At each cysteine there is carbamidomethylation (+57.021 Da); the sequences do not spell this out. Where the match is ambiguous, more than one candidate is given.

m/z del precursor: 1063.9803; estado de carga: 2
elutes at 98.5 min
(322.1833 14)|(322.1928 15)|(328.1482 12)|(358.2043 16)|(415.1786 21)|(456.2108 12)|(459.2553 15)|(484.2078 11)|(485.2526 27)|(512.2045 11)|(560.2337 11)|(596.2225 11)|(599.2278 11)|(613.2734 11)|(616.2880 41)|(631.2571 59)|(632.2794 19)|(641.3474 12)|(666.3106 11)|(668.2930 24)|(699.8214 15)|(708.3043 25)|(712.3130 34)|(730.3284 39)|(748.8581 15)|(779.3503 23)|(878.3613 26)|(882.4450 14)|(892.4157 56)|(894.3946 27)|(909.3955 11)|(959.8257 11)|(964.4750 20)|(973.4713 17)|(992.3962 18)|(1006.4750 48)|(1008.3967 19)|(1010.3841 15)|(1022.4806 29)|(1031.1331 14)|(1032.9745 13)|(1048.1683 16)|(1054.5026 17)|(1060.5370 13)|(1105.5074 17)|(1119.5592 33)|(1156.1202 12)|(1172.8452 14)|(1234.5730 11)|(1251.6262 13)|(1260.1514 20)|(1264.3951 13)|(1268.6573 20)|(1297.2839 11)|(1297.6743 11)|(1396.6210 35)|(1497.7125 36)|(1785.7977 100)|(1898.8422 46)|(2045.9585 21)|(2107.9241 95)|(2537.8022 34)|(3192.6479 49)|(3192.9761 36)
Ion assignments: 322.1833 = y2, 415.1786 = b4, 485.2526 = y3, 512.2045 = b5-H2O, 616.2880 = y4, 631.2571 = b6, 712.3130 = b7-H2O, 730.3284 = b7, 748.8581 = y11²⁺, 779.3503 = y5, 892.4157 = y14²⁺, 1006.4750 = y7, 1008.3967 = b9, 1119.5592 = y8, 1234.5730 = b11, 1898.8422 = y15
Best candidate: DLDADTVMM[Oxidation]LINYMYFR - about even; DLDADTVM[Oxidation]MLINYMYFR - about even
Too few site-determining ions to place the modification firmly.
Neutral mass: 2125.946 Da

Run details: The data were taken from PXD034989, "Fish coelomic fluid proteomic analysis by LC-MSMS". Proteins were subjected to digestion with trypsin. The experiment used timsTOF Pro as its mass spectrometer.